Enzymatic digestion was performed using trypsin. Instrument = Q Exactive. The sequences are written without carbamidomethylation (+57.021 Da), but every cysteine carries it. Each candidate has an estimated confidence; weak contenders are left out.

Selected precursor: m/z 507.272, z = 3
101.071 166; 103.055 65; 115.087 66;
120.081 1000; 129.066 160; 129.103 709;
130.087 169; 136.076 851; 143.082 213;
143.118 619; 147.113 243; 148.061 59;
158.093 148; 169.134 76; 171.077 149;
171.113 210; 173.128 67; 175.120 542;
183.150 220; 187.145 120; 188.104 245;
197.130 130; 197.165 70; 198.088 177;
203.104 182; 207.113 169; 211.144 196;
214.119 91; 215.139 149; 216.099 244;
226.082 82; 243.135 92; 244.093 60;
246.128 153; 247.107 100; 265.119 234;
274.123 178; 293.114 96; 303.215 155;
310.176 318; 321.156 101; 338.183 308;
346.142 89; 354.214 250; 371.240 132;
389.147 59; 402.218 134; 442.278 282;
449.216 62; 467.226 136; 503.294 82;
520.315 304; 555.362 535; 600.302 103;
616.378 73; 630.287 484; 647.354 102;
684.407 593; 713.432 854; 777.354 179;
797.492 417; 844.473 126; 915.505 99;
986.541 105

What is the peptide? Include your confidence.
AVEYAAAMPLAEKR
Certainty: 99%

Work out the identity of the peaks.
imm Y at 136.076, a2 at 143.118, y1-NH3 at 158.093, b2 at 171.113, y1 at 175.120, AAA internal at 214.119, AAM internal at 274.123, y2 at 303.215, y4 at 503.294, y5 at 616.378, y6 at 713.432, y7 at 844.473, y8 at 915.505, y9 at 986.541
Likely interfering peptide: NTLELAPVR/2 at m/z 506.80, with b2 at 216.099, y3 at 371.240, y4 at 442.278, y5 at 555.362, y6 at 684.407, y7 at 797.492